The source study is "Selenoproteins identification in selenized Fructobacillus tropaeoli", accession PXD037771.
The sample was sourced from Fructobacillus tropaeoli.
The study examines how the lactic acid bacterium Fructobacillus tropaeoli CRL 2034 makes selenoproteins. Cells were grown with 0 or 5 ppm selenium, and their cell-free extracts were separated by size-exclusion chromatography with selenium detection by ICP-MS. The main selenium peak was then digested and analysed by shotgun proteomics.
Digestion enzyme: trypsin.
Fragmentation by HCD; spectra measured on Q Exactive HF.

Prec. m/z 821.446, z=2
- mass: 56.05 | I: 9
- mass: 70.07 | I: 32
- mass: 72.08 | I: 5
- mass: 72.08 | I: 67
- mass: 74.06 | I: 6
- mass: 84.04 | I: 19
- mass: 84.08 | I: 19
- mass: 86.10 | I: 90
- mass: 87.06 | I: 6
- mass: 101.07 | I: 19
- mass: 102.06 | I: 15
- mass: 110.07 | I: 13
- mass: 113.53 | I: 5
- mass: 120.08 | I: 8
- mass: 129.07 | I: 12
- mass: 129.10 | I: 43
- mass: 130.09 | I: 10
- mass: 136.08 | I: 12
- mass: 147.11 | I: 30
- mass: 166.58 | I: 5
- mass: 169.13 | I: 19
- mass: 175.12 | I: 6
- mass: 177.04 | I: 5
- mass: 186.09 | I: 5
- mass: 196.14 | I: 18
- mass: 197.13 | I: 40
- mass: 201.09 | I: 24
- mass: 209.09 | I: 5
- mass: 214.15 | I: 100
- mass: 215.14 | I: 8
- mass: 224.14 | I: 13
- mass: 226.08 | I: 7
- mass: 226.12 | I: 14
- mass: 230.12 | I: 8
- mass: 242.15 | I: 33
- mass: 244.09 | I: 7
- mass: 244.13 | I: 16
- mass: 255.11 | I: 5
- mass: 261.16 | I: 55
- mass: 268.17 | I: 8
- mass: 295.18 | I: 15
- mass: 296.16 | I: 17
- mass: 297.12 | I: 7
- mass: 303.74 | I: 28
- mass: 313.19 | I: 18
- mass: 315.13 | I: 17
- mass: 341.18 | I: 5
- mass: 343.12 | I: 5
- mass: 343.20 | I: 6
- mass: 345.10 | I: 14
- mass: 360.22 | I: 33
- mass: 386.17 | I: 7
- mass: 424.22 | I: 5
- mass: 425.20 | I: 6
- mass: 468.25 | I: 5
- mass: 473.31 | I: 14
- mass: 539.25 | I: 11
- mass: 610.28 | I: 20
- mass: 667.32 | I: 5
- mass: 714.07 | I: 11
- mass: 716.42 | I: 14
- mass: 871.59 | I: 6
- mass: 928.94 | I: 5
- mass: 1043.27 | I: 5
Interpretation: QIAENAGLEGSVIVNK, 90%
PTMs: none | Chemical formula: C70H120N20O25 | Calculated monoisotopic mass: 1640.8733 Da | Intensity explained: 71% | Bond coverage: 7 of 15 | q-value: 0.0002 | Protein: Chaperonin GroEL (groEL, A0A3F3GZF0) | Stretches of unproven order: Q1-I2, E4-E9, G10-V12
Annotation:
- mass: 56.05 | I: 9 | annotation: none
- mass: 70.07 | I: 32 | annotation: none
- mass: 72.08 | I: 5 | annotation: none
- mass: 72.08 | I: 67 | annotation: imm V
- mass: 74.06 | I: 6 | annotation: none
- mass: 84.04 | I: 19 | annotation: imm E-H2O
- mass: 84.08 | I: 19 | annotation: imm K-NH3
- mass: 86.10 | I: 90 | annotation: imm L/I
- mass: 87.06 | I: 6 | annotation: imm N
- mass: 101.07 | I: 19 | annotation: a1
- mass: 102.06 | I: 15 | annotation: imm E
- mass: 110.07 | I: 13 | annotation: none
- mass: 113.53 | I: 5 | annotation: none
- mass: 120.08 | I: 8 | annotation: none
- mass: 129.07 | I: 12 | annotation: internal AG
- mass: 129.10 | I: 43 | annotation: y1-H2O
- mass: 130.09 | I: 10 | annotation: y1-NH3
- mass: 136.08 | I: 12 | annotation: none
- mass: 147.11 | I: 30 | annotation: y1
- mass: 166.58 | I: 5 | annotation: none
- mass: 169.13 | I: 19 | annotation: none
- mass: 175.12 | I: 6 | annotation: none
- mass: 177.04 | I: 5 | annotation: none
- mass: 186.09 | I: 5 | annotation: internal NA
- mass: 196.14 | I: 18 | annotation: none
- mass: 197.13 | I: 40 | annotation: none
- mass: 201.09 | I: 24 | annotation: internal AE
- mass: 209.09 | I: 5 | annotation: none
- mass: 214.15 | I: 100 | annotation: a2
- mass: 215.14 | I: 8 | annotation: none
- mass: 224.14 | I: 13 | annotation: b2-H2O
- mass: 226.08 | I: 7 | annotation: internal EN-H2O
- mass: 226.12 | I: 14 | annotation: none
- mass: 230.12 | I: 8 | annotation: none
- mass: 242.15 | I: 33 | annotation: b2
- mass: 244.09 | I: 7 | annotation: internal EN
- mass: 244.13 | I: 16 | annotation: y2-NH3
- mass: 255.11 | I: 5 | annotation: none
- mass: 261.16 | I: 55 | annotation: y2
- mass: 268.17 | I: 8 | annotation: none
- mass: 295.18 | I: 15 | annotation: b3-H2O
- mass: 296.16 | I: 17 | annotation: b3-NH3
- mass: 297.12 | I: 7 | annotation: internal AEN-H2O
- mass: 303.74 | I: 28 | annotation: none
- mass: 313.19 | I: 18 | annotation: b3
- mass: 315.13 | I: 17 | annotation: internal AEN
- mass: 341.18 | I: 5 | annotation: none
- mass: 343.12 | I: 5 | annotation: none
- mass: 343.20 | I: 6 | annotation: y3-NH3
- mass: 345.10 | I: 14 | annotation: none
- mass: 360.22 | I: 33 | annotation: y3
- mass: 386.17 | I: 7 | annotation: internal AENA
- mass: 424.22 | I: 5 | annotation: b4-H2O
- mass: 425.20 | I: 6 | annotation: b4-NH3
- mass: 468.25 | I: 5 | annotation: none
- mass: 473.31 | I: 14 | annotation: y4
- mass: 539.25 | I: 11 | annotation: b5-NH3
- mass: 610.28 | I: 20 | annotation: b6-NH3
- mass: 667.32 | I: 5 | annotation: none
- mass: 714.07 | I: 11 | annotation: none
- mass: 716.42 | I: 14 | annotation: y7
- mass: 871.59 | I: 6 | annotation: none
- mass: 928.94 | I: 5 | annotation: none
- mass: 1043.27 | I: 5 | annotation: none